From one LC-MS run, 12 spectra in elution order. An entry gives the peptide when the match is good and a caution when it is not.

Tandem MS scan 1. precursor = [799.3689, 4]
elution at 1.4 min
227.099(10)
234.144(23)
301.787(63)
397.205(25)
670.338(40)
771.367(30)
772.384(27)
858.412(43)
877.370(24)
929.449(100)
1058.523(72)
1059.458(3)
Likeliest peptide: none found

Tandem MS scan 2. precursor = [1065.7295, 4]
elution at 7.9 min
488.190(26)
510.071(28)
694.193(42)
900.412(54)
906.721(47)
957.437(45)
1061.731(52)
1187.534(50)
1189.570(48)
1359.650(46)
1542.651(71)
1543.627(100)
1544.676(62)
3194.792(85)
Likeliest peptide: unidentified

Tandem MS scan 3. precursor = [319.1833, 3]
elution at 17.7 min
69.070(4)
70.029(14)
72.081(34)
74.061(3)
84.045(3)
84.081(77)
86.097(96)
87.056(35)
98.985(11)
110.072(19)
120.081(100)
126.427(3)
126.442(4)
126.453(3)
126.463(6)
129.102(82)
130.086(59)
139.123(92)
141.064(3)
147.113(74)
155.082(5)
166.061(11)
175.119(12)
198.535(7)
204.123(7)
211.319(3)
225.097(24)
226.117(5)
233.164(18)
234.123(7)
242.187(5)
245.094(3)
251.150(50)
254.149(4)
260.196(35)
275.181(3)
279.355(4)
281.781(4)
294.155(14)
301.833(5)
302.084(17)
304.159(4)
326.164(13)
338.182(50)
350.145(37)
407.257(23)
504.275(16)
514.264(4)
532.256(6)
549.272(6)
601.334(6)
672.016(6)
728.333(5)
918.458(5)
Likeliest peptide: IHSPNFIK (prob. 0.80)
Fragment assignments: 120.081 is immonium F | 86.097 is immonium L/I | 129.102 is y1-H2O | 84.081 is immonium K-NH3 | 147.113 is y1 | 130.086 is y1-NH3 | 251.150 is b2 | 338.182 is b3 | 260.196 is y2 | 87.056 is immonium N | 225.097 is HS internal | 110.072 is immonium H | 601.334 is y5-NH3 | 532.256 is b5-NH3 | 549.272 is b5 | 242.187 is y2-H2O | 74.061 is y1^2

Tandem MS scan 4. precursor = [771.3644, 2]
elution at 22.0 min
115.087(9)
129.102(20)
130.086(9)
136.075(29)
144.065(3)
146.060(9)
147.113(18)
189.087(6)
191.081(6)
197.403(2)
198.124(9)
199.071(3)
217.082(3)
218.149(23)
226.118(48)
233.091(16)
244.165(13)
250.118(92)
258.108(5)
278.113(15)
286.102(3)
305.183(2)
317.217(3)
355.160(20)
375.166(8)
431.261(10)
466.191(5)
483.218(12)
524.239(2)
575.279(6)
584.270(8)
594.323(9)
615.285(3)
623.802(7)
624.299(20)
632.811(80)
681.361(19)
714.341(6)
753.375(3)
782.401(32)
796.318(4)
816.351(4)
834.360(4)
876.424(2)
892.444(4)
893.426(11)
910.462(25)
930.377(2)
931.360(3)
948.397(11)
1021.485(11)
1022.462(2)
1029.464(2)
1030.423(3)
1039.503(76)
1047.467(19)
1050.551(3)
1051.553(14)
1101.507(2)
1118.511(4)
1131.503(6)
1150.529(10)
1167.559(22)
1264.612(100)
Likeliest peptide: unassigned

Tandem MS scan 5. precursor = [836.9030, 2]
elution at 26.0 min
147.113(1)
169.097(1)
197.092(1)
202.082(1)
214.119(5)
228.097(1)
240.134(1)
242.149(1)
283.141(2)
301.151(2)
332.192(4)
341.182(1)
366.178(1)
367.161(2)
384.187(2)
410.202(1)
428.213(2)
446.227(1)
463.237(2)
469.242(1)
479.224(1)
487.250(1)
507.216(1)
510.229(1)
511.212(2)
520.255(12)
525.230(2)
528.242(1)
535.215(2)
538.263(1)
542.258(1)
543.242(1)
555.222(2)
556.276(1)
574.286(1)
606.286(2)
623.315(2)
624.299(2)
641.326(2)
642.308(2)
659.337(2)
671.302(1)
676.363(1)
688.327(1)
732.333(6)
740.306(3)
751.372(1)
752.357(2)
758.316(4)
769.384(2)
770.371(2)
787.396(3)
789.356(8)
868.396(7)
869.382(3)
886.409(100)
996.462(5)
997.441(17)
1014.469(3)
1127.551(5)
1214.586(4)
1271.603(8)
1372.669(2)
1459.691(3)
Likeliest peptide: unknown

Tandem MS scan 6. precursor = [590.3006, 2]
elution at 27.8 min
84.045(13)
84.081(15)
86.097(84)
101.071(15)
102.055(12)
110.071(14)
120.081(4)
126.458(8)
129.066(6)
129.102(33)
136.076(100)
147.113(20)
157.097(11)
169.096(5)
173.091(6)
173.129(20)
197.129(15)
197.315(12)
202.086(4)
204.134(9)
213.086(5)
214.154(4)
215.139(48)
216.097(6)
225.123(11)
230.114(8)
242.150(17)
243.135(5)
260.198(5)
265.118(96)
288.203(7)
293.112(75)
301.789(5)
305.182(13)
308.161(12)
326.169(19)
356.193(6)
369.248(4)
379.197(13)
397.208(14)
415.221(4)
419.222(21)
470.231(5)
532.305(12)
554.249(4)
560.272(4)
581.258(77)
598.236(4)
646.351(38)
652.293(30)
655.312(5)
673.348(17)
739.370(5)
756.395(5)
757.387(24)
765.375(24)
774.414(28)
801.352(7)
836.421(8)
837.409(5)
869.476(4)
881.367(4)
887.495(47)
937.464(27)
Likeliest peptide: none found

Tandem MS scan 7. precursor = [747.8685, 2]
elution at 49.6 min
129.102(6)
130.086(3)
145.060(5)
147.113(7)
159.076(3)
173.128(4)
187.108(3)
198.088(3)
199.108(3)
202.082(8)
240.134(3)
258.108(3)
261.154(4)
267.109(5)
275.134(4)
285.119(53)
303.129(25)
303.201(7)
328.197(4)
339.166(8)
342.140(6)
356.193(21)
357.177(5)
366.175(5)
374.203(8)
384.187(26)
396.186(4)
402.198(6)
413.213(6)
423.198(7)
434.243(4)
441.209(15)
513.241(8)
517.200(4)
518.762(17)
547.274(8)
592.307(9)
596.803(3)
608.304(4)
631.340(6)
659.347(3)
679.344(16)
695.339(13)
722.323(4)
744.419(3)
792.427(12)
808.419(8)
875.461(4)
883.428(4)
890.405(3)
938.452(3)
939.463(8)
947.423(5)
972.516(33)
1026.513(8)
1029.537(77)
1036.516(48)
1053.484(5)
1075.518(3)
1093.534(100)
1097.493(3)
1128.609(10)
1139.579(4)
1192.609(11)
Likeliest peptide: unidentified

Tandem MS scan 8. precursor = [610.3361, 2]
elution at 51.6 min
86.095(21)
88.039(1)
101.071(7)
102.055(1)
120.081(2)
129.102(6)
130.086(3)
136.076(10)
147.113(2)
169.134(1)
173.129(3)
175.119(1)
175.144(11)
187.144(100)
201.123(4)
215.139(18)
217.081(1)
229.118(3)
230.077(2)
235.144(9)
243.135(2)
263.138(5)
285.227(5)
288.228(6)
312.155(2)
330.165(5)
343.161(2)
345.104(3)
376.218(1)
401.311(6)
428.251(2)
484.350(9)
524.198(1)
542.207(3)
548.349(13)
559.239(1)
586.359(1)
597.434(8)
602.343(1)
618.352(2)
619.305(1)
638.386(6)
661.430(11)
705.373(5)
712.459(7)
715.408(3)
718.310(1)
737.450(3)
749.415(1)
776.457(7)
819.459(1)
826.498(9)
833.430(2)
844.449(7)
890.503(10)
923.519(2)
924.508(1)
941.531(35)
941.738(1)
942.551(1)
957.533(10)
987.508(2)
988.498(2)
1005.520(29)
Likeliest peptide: YVIEELQAVR (prob. 0.50)
Fragment assignments: 86.095 is immonium L/I | 136.076 is immonium Y | 957.533 is y8 | 235.144 is a2 | 101.071 is immonium Q | 844.449 is y7 | 263.138 is b2 | 715.408 is y6 | 586.359 is y5 | 175.119 is y1 | 376.218 is b3 | 102.055 is immonium E
Probable co-eluting peptide: KGELPIVSATQSLEASAK [z=3] - 147.113 is y1 | 428.251 is b4 | 638.386 is b6 | 705.373 is y7 | 737.450 is b7 | 833.430 is y8 | 1005.520 is y10

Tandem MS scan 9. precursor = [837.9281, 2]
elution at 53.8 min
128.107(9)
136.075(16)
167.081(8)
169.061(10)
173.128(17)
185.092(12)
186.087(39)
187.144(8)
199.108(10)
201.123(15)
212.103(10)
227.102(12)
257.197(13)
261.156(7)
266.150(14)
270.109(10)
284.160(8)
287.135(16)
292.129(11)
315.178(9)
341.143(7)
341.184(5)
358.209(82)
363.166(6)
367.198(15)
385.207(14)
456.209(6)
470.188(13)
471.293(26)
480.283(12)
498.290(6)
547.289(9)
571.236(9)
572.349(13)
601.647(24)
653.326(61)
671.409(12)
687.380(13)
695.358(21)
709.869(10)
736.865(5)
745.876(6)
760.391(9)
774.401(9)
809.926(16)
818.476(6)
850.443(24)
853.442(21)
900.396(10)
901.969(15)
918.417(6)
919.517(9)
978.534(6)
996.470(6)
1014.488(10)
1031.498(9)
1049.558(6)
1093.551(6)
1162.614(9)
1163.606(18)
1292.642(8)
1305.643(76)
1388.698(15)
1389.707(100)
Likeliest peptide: no reliable match
Some peaks fit a peptide that may have been co-isolated: NATPENETFSILPNK [z=2] - 186.087 is b2 | 261.156 is y2 | 287.135 is b3 | 358.209 is y3 | 471.293 is y4 | 671.409 is y6 | 818.476 is y7 | 1162.614 is y10 | 1388.698 is y12

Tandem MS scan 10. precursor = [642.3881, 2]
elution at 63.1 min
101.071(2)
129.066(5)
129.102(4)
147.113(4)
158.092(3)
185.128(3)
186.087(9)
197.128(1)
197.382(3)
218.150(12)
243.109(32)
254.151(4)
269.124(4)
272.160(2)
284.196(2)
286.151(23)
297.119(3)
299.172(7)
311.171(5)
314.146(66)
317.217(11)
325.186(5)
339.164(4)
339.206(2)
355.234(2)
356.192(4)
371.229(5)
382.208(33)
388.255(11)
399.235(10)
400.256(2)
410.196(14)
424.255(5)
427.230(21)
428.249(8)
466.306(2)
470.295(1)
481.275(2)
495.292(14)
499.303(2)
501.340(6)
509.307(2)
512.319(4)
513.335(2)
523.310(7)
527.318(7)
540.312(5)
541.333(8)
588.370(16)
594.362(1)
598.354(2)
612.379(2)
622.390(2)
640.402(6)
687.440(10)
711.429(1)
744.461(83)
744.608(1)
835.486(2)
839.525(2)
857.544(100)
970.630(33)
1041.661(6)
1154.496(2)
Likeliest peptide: no reliable match

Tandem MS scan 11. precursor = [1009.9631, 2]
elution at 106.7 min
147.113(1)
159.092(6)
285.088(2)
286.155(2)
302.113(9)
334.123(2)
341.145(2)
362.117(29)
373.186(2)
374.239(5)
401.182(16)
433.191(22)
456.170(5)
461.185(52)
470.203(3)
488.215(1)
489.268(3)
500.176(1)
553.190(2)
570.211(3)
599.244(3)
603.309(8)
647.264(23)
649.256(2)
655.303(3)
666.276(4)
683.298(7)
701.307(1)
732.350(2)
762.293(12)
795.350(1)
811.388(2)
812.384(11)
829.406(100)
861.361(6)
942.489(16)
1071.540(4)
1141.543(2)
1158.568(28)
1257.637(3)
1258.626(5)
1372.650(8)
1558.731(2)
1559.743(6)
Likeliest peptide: not identified

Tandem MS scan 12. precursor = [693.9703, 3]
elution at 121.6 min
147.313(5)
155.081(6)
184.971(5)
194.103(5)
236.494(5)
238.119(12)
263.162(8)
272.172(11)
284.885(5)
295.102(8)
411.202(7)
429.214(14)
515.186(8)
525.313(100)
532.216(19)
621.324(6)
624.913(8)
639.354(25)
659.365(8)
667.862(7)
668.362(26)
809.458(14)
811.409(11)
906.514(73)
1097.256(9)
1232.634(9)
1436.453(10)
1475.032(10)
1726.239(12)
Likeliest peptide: no confident match

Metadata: Sample organism: Sordaria macrospora. Enzymatic digestion was performed using trypsin.